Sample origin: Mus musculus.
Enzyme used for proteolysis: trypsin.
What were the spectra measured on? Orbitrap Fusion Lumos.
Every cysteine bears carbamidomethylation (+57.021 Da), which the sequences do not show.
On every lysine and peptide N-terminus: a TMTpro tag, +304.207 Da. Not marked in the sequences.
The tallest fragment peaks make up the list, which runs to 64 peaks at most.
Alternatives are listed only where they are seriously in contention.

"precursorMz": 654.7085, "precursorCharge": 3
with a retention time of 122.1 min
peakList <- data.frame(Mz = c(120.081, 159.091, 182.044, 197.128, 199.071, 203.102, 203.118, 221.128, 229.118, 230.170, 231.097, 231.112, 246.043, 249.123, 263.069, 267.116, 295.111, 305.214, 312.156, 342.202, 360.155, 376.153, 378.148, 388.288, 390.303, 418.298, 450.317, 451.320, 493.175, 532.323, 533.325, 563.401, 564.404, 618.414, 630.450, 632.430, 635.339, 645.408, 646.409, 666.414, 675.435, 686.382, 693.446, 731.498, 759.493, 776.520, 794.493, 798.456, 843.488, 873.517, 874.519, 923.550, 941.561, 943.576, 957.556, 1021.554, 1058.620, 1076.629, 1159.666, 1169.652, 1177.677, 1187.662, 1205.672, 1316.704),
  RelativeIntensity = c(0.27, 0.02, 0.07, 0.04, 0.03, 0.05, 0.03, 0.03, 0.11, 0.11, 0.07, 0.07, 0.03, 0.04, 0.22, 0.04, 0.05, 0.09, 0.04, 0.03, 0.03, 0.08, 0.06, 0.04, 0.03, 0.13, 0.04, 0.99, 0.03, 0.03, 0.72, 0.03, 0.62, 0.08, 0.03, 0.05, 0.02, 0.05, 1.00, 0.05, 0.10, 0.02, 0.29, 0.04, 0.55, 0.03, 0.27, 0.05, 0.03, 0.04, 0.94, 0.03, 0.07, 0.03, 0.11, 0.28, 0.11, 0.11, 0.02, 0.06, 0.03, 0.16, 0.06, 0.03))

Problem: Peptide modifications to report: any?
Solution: Yes: oxidation on M6.

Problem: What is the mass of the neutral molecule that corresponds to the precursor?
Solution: The calculation (m/z − 1.00728) × 3 returns 1961.104 Da.

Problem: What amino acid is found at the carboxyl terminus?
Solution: Lysine (K)

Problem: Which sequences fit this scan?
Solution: LDILDM[Oxidation]FTEIK - confident

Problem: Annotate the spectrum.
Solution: 451.320 (y1), 564.404 (y2), 693.446 (y3), 794.493 (y4), 941.561 (y5), 1316.704 (y8), 418.298 (b1), 533.325 (b2), 646.409 (b3), 759.493 (b4), 874.519 (b5), 1021.554 (b6), 675.435 (y3-H2O), 923.550 (y5-H2O), 957.556 (b6-CH4SO), 1205.672 (b8-CH4SO), 390.303 (a1), 618.414 (a3), 731.498 (a4), 203.102 (int TE-CO), 221.128 (int FT-CO), 229.118 (int DI), 231.097 (int TE), 231.112 (int FT-H2O), 249.123 (int FT), 263.069 (int DM[Oxidation]), 267.116 (int M[Oxidation]F-CO), 295.111 (int M[Oxidation]F), 342.202 (int DIL), 376.153 (int LDM[Oxidation]), 120.081 (imm F), 305.214 (intact tag)

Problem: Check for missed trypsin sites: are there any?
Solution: No site was missed.